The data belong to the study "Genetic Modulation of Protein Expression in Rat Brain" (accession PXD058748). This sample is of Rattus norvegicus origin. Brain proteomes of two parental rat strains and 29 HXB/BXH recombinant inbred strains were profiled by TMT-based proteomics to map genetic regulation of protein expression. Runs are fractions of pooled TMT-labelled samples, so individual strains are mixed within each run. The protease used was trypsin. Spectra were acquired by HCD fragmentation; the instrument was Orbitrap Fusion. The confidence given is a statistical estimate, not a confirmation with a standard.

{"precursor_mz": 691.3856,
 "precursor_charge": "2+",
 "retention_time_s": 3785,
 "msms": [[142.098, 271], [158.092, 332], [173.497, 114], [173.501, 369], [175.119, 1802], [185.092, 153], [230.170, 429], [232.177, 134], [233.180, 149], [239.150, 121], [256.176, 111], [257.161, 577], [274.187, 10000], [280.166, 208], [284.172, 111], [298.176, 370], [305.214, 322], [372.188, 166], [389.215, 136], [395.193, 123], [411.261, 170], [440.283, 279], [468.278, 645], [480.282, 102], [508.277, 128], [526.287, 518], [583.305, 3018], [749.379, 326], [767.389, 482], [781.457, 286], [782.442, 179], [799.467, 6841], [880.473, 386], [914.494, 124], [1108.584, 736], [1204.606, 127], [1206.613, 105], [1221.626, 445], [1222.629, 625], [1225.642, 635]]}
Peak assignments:
m/z 175.12: y1
m/z 274.19: y2
m/z 389.22: y3
m/z 799.47: y7
m/z 914.49: y8
m/z 468.28: b1
m/z 583.31: b2
m/z 767.39: b4
m/z 880.47: b5
m/z 1108.58: b7
m/z 158.09: y1-NH3
m/z 256.18: y2-H2O
m/z 257.16: y2-NH3
m/z 372.19: y3-NH3
m/z 781.46: y7-H2O
m/z 782.44: y7-NH3
m/z 749.38: b4-H2O
m/z 440.28: a1
m/z 185.09: internal PS
m/z 280.17: internal PSL-H2O
m/z 298.18: internal PSL
m/z 411.26: internal PSLL
m/z 526.29: internal PSLLD
m/z 305.21: intact tag
Best hit: [TMTpro]-YDPSLLDVR
Confidence: almost certain
Other contenders: n/a
Modified residues: a TMTpro tag on the N-terminus
Chemical formula: C56[13C]7H101N13[15N]2O19
Mass error: -0.5 ppm
Share of listed intensity explained: 88%
Protein match: Carbonic anhydrase-related protein (Ca8, Q5PPN4)
Location: 61-69
Protein's organism: Rattus norvegicus
Observed mass: 1380.757 Da
Order not shown by the fragments: P3-S4